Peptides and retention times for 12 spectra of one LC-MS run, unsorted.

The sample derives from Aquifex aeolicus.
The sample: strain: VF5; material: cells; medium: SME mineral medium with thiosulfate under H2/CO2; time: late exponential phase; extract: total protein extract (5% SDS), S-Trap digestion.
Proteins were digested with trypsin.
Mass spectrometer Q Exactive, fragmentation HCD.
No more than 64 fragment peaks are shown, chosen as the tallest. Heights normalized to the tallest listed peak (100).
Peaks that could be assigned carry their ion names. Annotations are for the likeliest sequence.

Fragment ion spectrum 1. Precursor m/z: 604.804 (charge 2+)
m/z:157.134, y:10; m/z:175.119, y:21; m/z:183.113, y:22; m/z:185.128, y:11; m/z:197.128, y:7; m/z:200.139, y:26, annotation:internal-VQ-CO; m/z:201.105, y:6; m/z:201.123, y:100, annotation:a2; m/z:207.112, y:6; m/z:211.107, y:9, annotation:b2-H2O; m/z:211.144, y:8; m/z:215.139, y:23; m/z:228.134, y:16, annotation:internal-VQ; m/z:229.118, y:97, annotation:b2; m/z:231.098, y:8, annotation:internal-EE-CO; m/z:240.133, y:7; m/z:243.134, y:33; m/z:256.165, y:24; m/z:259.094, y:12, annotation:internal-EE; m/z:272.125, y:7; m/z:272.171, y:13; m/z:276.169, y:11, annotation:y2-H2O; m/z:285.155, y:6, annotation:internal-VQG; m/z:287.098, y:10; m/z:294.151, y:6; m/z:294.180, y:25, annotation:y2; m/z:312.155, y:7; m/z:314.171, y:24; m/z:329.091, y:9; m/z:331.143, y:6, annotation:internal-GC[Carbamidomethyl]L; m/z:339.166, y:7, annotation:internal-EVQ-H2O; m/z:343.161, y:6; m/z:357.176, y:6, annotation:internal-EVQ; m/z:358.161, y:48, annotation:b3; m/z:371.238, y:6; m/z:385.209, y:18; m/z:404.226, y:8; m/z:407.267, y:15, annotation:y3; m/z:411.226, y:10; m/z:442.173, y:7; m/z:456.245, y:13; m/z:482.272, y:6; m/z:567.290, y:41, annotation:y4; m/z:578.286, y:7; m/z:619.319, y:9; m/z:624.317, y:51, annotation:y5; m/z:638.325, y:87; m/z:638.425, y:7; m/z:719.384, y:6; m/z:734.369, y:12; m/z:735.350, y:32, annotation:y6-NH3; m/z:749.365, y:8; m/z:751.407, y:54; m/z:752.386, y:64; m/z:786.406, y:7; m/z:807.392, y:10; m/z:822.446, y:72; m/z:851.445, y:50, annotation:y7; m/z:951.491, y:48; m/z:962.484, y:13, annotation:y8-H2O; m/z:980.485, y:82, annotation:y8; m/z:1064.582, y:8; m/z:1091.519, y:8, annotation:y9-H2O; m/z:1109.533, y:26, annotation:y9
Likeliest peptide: VEEVQGC[Carbamidomethyl]LFK (confidence 99%)
Probable second peptide in the scan: AALEAIAYQTR/2 at m/z 603.83, with y1 175.119, b3 256.165, b4 385.209, y3 404.226, b5 456.245, y5 638.325, y6 751.407, y7 822.446, y8 951.491
Eluted at 81.3 min

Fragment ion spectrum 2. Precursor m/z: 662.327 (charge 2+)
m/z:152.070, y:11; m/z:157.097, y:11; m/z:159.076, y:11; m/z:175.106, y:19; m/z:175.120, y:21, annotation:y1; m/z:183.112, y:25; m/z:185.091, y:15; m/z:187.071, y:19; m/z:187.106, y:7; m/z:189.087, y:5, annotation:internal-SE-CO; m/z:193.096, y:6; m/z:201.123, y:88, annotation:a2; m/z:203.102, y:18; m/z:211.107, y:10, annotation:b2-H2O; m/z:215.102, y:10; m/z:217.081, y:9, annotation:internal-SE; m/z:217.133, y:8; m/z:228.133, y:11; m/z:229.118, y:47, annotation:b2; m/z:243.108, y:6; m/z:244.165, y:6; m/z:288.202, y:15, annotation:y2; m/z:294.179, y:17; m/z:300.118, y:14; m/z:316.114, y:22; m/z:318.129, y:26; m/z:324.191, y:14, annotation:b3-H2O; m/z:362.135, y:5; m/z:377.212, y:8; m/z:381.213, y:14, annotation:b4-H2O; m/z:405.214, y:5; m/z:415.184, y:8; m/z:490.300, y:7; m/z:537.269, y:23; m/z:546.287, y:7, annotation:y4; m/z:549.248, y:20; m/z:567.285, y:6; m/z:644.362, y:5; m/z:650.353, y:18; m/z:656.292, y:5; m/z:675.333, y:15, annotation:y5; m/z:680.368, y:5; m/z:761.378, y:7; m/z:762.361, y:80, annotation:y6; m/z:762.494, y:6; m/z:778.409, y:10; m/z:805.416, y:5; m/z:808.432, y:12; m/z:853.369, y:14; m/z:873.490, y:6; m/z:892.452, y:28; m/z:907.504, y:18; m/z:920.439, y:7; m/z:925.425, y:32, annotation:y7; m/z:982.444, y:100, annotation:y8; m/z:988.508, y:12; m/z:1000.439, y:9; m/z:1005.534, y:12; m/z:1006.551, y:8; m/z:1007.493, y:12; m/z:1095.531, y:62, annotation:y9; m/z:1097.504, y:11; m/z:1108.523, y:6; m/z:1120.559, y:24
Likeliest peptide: EVLGYSEEEIR (confidence 99%)
Eluted at 86.7 min

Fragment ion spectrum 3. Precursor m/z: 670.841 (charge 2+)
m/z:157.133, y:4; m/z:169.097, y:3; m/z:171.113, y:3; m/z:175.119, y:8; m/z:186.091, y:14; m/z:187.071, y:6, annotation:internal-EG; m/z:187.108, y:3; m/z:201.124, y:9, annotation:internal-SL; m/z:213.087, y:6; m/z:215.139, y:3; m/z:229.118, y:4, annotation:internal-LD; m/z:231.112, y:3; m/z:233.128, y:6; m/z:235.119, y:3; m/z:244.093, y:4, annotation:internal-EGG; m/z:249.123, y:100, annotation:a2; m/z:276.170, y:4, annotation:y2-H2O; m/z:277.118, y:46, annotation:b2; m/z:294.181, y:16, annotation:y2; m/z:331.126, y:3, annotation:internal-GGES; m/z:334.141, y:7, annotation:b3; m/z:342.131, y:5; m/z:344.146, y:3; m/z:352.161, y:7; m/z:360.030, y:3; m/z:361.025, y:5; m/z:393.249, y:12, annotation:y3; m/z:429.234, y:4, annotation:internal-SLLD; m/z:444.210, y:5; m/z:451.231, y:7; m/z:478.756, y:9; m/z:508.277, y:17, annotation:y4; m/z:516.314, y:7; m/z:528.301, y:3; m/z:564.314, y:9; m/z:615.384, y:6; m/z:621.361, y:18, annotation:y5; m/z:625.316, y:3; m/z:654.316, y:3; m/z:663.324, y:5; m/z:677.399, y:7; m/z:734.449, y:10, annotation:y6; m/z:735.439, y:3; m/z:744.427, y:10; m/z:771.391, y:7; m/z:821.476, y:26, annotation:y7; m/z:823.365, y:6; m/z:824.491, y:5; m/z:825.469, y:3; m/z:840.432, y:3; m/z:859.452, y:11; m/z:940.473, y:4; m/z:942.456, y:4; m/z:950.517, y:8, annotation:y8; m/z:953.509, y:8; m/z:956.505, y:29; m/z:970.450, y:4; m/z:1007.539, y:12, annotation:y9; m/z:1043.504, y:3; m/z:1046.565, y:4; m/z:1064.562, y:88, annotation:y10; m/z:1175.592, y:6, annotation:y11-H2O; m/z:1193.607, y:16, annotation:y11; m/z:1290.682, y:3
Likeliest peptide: FEGGESLLDVFK (confidence 99%)
Probable second peptide in the scan: VDHVLLFEVPDEVVIER/3 at m/z 670.03, with y1 175.119, b3 352.161, b4 451.231, y4 516.314, b5 564.314, y5 615.384, b6 677.399, y6 744.427, y7 859.452, b8 953.509, y8 956.505
Eluted at 135.2 min

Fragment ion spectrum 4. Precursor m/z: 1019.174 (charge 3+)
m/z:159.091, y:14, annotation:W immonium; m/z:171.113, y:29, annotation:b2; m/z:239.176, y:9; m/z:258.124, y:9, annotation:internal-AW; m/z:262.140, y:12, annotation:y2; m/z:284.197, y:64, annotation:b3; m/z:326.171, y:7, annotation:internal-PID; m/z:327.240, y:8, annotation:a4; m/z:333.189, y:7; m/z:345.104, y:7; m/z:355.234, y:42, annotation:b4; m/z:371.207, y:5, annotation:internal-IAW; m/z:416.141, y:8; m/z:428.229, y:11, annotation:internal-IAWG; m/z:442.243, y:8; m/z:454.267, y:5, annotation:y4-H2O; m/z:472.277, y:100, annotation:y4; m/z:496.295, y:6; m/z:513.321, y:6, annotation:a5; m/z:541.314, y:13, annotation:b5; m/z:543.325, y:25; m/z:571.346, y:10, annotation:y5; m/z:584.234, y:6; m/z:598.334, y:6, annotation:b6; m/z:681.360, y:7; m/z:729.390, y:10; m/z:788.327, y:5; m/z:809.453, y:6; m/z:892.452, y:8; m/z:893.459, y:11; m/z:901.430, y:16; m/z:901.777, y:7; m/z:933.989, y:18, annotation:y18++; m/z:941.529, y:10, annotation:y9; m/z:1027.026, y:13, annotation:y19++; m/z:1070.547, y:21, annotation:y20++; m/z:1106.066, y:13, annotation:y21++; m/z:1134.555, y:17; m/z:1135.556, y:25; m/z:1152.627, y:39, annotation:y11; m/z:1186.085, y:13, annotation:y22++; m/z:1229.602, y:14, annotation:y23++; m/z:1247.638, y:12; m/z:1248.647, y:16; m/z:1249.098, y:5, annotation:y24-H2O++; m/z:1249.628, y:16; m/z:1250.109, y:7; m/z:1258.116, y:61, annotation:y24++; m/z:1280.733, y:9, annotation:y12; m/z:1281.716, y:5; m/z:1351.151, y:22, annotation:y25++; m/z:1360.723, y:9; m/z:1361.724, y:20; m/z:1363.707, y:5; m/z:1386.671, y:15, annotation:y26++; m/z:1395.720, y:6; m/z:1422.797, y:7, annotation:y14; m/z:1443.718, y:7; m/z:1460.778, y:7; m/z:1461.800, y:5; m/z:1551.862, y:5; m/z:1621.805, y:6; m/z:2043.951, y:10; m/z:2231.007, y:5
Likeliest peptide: AVIAWGSC[Carbamidomethyl]ASWGC[Carbamidomethyl]VQAAKPNPTTAVPIDK (confidence 99%)
Eluted at 128.0 min

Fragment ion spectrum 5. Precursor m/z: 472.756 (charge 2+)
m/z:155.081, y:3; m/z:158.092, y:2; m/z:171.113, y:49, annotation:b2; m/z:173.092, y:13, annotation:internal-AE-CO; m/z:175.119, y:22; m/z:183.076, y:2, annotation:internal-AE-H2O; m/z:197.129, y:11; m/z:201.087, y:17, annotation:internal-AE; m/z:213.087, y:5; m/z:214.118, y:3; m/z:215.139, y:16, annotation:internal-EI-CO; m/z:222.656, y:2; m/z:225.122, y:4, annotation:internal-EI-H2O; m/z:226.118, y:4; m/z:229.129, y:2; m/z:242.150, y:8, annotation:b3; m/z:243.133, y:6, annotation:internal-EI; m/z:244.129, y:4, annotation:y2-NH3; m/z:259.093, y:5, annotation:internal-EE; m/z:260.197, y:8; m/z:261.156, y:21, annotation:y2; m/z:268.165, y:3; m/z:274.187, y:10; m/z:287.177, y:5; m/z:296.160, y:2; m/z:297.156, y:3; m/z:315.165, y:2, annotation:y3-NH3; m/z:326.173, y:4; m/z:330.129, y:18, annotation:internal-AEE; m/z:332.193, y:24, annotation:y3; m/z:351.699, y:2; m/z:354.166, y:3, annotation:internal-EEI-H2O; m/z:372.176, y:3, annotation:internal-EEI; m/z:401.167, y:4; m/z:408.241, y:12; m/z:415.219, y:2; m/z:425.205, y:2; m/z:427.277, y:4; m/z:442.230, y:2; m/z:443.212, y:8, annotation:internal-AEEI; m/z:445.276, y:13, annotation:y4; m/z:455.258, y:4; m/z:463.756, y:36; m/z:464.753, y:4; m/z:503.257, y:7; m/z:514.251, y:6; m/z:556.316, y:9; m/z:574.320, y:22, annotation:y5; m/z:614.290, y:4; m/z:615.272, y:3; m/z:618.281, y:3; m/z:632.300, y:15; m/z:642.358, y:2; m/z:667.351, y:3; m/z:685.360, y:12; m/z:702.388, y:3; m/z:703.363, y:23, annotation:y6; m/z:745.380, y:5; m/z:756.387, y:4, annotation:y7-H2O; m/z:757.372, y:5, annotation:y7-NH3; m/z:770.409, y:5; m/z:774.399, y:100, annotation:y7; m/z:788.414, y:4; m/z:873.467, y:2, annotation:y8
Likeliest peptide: AVAEEIANK (confidence 99%)
Eluted at 35.2 min

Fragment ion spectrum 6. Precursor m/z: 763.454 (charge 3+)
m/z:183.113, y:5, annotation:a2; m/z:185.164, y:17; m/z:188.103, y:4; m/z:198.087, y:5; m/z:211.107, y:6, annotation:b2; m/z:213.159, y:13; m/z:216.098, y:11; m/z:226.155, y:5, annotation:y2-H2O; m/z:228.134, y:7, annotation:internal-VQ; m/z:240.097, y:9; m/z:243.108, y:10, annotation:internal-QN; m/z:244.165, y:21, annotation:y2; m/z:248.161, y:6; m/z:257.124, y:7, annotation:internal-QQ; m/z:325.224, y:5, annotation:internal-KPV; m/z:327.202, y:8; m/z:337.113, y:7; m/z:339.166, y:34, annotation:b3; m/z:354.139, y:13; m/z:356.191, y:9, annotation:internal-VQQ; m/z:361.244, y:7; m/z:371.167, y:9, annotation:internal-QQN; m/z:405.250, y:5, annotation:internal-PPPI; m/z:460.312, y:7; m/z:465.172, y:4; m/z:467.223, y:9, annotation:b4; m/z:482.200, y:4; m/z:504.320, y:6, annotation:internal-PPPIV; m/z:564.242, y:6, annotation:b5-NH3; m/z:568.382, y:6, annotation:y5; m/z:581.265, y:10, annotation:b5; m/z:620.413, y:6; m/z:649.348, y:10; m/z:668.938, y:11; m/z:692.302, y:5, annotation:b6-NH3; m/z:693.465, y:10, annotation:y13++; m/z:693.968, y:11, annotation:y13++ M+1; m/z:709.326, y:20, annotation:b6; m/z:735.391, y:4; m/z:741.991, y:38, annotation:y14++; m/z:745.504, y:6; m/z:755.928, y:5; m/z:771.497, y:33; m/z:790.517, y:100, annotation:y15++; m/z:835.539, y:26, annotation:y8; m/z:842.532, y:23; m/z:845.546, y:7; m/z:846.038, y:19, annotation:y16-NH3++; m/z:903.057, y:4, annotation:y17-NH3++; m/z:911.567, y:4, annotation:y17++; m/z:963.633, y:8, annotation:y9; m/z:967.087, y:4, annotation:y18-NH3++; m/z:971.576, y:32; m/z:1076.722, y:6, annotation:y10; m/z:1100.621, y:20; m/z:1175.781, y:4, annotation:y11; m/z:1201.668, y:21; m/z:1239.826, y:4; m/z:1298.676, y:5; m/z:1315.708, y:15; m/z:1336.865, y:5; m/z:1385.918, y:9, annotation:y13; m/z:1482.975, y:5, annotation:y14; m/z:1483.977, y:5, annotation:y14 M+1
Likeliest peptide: [Gln->pyro-Glu]-QVQQNQPPPIVIKPVAPVKPK (confidence 99%)
Probable second peptide in the scan: VLNTEEAPTIVITK/2 at m/z 764.44, with b2 213.159, y2 248.161, b3 327.202, y3 361.244, y4 460.312, y7 771.497, y8 842.532, y9 971.576, y10 1100.621, y11 1201.668, y12 1315.708
Eluted at 100.2 min

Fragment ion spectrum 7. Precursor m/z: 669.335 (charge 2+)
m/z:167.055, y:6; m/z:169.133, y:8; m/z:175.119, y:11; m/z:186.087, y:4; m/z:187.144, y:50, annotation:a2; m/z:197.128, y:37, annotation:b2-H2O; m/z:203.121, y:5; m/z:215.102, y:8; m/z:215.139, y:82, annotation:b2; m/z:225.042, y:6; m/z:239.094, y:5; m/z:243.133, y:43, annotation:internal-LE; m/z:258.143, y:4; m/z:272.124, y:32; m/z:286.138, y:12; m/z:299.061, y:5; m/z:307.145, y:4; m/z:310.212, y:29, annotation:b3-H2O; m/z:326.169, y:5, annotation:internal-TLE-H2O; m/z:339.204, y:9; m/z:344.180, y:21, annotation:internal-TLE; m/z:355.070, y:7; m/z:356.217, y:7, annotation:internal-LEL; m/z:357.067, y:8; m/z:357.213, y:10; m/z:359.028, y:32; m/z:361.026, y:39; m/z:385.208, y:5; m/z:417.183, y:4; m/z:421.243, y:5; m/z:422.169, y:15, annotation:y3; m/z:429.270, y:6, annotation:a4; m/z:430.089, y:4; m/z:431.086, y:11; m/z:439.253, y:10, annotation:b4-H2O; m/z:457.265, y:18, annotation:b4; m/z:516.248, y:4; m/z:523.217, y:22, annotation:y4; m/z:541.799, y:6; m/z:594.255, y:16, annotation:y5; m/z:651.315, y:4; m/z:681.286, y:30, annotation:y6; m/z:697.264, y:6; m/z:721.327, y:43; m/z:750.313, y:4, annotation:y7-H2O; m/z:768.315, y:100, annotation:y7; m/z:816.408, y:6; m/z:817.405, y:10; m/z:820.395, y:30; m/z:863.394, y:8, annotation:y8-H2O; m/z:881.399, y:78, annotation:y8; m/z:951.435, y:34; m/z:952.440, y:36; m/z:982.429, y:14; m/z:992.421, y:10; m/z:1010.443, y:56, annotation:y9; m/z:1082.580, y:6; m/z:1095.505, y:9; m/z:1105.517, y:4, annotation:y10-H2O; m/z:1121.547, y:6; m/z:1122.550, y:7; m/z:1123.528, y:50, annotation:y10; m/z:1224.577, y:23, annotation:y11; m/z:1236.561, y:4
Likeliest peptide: ITLELSSATC[Carbamidomethyl]DK (confidence 99%)
Probable second peptide in the scan: VDGIMVGC[Carbamidomethyl]ETVR/2 at m/z 668.32, with y1 175.119, b2 215.102, b3 272.124, b4 385.208, b5 516.248, y6 721.327, y7 820.395, y8 951.435, y10 1121.547, y11 1236.561
Eluted at 85.9 min

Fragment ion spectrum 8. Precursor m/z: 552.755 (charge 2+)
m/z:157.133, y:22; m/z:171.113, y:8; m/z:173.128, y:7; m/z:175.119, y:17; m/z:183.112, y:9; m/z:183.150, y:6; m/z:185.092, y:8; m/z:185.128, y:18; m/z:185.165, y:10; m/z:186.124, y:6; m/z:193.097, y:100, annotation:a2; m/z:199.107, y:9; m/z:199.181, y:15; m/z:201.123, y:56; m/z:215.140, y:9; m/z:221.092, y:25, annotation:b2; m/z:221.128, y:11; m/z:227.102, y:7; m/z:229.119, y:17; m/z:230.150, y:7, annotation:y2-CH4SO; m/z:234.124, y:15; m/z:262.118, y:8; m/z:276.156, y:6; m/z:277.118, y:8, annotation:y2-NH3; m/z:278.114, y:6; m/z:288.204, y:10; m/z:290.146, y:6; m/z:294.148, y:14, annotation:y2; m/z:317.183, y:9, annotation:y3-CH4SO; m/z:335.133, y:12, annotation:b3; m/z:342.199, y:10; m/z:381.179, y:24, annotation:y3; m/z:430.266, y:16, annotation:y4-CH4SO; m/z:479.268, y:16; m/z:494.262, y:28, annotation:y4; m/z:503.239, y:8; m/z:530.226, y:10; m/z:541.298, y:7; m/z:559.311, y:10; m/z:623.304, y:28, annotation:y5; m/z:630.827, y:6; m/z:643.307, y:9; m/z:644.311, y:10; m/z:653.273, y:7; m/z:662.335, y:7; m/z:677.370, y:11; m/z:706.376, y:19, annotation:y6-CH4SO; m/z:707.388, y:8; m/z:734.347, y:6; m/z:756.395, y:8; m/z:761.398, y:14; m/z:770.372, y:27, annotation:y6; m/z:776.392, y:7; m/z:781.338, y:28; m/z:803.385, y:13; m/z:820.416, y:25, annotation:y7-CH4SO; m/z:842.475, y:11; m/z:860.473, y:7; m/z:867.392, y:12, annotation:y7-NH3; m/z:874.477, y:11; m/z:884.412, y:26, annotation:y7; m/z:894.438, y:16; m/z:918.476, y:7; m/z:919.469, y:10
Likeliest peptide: GYNFELSM[Oxidation]K (confidence 99%)
Eluted at 93.4 min

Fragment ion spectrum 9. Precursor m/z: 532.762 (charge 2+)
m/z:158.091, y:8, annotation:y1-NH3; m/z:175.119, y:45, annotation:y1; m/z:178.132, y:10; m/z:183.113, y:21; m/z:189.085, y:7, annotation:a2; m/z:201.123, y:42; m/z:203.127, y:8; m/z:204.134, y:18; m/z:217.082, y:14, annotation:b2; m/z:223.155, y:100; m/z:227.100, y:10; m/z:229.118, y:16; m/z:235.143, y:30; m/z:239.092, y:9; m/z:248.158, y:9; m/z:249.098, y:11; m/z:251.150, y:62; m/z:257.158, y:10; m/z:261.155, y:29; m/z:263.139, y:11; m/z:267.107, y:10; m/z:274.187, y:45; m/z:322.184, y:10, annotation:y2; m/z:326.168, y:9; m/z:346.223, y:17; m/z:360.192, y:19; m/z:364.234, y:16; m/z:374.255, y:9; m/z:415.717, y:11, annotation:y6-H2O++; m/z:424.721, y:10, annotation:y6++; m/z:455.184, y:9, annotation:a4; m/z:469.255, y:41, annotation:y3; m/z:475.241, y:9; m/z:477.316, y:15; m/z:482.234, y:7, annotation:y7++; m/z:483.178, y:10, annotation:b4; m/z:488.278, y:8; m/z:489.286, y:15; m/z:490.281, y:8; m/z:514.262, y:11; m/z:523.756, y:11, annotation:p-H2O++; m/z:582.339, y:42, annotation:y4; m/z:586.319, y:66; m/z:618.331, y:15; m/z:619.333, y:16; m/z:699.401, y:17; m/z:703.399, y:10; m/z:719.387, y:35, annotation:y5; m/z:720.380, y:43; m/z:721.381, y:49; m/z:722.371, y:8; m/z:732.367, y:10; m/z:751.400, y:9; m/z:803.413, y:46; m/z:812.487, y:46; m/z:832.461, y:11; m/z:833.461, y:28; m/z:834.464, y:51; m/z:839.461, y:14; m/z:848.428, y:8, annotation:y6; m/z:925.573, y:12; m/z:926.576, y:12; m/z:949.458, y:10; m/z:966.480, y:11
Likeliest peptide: TDEHIFFR (confidence 99%)
Eluted at 72.1 min

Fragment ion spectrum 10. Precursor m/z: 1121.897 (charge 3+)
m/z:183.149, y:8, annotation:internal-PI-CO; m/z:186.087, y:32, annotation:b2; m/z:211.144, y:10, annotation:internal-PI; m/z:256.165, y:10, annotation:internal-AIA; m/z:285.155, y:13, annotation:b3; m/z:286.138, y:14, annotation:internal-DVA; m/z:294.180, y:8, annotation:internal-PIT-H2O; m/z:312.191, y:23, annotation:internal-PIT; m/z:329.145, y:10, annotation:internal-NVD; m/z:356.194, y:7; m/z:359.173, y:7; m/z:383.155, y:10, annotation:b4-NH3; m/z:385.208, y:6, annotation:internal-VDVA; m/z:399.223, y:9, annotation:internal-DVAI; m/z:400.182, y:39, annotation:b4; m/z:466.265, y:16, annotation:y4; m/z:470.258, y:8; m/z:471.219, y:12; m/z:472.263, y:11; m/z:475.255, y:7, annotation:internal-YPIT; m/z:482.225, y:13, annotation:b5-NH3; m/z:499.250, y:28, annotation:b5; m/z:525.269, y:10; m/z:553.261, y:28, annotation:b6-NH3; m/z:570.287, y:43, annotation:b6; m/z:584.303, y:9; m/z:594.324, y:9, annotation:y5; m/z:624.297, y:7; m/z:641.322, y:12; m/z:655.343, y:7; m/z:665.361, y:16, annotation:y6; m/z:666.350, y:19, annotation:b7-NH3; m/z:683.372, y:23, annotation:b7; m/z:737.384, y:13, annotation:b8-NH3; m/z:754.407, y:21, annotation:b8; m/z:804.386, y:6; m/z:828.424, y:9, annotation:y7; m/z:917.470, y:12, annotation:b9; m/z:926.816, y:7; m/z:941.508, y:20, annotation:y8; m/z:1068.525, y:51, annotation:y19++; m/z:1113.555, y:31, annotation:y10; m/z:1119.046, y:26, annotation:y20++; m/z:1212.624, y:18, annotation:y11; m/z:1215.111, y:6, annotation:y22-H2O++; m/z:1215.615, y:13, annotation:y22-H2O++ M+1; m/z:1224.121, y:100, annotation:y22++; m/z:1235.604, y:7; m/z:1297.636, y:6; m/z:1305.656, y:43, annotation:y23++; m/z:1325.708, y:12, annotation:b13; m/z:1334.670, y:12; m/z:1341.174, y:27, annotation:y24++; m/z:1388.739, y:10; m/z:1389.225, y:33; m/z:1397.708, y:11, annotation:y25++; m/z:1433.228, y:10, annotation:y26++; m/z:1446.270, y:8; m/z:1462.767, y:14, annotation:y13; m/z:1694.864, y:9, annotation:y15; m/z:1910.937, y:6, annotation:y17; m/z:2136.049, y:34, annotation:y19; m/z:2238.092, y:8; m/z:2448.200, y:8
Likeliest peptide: ANVDVAIAYPITPQSETMHLVGDLYAQGYVK (confidence 90%)
Eluted at 140.7 min

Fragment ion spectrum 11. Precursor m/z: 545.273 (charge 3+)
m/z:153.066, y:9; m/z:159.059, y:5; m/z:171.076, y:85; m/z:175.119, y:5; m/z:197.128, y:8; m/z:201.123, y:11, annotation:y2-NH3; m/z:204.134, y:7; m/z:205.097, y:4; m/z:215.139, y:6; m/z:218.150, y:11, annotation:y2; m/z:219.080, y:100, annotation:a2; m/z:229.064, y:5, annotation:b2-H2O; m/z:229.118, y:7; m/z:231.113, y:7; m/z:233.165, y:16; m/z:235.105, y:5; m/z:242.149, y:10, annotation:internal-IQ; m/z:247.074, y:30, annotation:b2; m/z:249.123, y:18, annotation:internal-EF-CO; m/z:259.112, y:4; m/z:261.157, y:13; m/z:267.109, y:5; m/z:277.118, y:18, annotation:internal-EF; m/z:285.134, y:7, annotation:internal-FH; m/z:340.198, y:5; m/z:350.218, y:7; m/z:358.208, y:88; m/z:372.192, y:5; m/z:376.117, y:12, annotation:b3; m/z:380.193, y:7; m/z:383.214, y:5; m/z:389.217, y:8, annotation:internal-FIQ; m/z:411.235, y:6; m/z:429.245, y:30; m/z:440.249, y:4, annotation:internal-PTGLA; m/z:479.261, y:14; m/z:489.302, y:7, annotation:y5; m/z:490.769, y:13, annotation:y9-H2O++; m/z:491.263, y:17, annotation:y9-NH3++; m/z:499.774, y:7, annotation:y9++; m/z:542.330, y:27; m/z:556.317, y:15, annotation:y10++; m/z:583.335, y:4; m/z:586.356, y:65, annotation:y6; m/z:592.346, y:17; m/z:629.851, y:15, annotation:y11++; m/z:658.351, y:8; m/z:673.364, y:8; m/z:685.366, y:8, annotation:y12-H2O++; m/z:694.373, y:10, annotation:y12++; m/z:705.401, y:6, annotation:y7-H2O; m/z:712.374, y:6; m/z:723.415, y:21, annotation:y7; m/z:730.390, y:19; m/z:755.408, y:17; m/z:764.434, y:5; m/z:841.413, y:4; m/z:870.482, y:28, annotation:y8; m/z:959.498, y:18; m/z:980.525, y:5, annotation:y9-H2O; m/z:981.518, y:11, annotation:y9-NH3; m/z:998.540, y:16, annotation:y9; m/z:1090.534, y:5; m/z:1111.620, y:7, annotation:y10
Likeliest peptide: DMEFIQFHPTGLAK (confidence 99%)
Eluted at 125.4 min

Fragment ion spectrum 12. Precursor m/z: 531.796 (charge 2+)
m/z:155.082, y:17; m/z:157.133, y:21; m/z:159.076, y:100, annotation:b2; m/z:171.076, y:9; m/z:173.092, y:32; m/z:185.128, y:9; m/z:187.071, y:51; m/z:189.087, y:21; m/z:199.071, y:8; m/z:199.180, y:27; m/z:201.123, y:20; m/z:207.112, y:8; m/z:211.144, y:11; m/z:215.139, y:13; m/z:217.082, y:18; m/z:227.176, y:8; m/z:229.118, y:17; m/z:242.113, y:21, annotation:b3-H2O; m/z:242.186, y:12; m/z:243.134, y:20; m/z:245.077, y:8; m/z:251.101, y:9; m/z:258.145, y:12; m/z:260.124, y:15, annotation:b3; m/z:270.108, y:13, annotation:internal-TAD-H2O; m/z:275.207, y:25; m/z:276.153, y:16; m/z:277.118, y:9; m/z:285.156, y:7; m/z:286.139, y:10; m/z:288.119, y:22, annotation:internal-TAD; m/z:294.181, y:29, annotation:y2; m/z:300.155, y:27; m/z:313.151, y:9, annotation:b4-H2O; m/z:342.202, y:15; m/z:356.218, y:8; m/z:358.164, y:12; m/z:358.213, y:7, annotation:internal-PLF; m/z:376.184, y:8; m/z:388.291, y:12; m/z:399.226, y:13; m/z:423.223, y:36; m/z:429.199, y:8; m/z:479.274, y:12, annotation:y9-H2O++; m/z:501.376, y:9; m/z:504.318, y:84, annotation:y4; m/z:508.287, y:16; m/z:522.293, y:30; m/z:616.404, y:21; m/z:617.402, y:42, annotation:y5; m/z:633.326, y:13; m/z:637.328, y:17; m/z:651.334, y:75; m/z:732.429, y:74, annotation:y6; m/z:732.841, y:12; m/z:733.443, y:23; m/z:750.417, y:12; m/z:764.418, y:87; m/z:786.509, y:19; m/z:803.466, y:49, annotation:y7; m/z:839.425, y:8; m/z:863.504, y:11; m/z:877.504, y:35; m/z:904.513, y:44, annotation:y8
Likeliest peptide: SATADLPLFK (confidence 99%)
Probable second peptide in the scan: GEIIEVFEK/2 at m/z 532.29, with b2 187.071, y2 276.153, b3 300.155, y3 423.223, y4 522.293, y5 651.334, y6 764.418, y7 877.504
Eluted at 103.3 min